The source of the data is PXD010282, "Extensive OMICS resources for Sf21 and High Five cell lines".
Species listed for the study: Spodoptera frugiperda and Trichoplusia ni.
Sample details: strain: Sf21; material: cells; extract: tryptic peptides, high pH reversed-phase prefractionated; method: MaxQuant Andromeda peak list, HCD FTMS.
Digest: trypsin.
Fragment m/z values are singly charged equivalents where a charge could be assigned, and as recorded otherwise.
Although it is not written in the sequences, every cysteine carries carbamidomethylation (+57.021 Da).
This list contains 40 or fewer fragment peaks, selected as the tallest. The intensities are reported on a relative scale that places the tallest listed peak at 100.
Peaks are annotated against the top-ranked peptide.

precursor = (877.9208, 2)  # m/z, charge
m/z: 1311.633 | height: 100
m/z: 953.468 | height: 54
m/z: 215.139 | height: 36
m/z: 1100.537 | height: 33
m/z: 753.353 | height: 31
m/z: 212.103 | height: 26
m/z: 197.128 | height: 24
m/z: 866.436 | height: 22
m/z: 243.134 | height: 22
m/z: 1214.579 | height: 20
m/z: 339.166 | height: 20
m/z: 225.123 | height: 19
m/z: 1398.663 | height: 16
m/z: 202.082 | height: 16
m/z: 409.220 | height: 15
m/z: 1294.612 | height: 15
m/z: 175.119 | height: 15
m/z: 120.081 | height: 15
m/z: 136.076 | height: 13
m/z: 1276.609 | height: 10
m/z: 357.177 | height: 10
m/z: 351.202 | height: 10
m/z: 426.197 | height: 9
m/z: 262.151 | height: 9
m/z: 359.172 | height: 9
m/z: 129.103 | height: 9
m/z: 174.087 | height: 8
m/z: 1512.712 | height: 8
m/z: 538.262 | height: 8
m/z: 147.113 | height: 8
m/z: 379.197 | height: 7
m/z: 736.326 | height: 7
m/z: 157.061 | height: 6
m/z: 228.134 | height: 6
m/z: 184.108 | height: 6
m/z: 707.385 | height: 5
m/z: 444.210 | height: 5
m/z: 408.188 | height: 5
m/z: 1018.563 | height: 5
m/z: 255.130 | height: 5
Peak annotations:
- y1, 175.12
- y2, 262.15
- y3, 409.22
- y4, 538.26
- y6, 753.35
- y7, 866.44
- y8, 953.47
- y9, 1100.54
- y10, 1214.58
- y11, 1311.63
- y12, 1398.66
- y13, 1512.71
- b2, 243.13
- b3, 357.18
- b4, 444.21
- y6-17, 736.33
- y11-17, 1294.61
- b2-18, 225.12
- b3-18, 339.17
- b4-18, 426.20
- a2, 215.14
- internal-NS-28, 174.09
- internal-PN-28, 184.11
- internal-NS, 202.08
- internal-PN, 212.10
- internal-LN, 228.13
- internal-PNF, 359.17
- imm. F, 120.08
Candidate peptides:
- ELNSPNFSINTEFSR [very strong, 99%]
PTMs: none; Explained intensity: 84%; Bonds covered: 12 of 14; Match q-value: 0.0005